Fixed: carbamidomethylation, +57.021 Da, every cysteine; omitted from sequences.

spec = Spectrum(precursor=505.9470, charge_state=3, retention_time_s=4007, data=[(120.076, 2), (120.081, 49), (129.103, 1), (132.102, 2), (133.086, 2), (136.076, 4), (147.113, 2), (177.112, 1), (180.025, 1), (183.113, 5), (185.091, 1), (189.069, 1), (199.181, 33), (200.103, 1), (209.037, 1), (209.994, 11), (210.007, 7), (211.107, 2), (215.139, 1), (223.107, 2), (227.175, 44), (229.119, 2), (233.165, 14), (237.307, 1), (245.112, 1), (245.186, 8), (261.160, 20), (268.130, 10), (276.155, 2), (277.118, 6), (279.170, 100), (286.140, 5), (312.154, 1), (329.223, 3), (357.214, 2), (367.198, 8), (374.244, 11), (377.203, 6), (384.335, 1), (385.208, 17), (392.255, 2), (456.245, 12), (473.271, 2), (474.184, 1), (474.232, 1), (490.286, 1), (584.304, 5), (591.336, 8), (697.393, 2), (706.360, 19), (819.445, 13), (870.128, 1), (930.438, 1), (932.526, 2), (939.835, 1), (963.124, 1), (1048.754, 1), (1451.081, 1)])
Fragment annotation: 147.113 = y1 +K, 276.155 = y2 +E, 377.203 = y3 +T, 490.286 = y4 +L, 591.336 = y5 +T, 706.360 = y6 +D, 819.445 = y7 +I, 932.526 = y8 +I, 185.091 = b2 +(+26.02)-AS, 286.140 = b3 +T, 385.208 = b4 +V, 456.245 = b5 +A, 584.304 = b6 +Q, 697.393 = b7 +I, 129.103 = y1-H2O, 268.130 = b3-H2O, 367.198 = b4-H2O, 357.214 = a4
Top hit: (+26.02)-ASTVAQIIDTLTEK [fairly high, 85%]
Mods: an acetaldehyde adduct on the N-terminus
Theoretical neutral mass: 1514.8192 Da
Precursor mass error: -0.0 ppm
Share of listed intensity explained: 25%
Bonds covered: 12 of 13
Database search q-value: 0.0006
Protein's organism: Synechocystis sp.
Observed mass: 1514.819 Da
Stretches of unproven order: A1-S2

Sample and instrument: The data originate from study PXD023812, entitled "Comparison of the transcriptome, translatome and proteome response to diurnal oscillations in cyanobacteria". The biological material was derived from Synechocystis sp. PCC 6803 substr. GT-I. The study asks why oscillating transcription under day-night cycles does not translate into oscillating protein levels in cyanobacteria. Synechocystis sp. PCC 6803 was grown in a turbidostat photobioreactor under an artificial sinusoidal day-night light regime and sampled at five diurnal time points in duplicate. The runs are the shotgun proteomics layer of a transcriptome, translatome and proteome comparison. Conditions of this sample: strain: PCC 6803 substrain GT-I; material: cells; medium: BG-11; setting: turbidostat photobioreactor, artificial day-night light regime, 7% CO2. Protease for the digest: trypsin. Note that the data were acquired on Q Exactive HF with HCD fragmentation.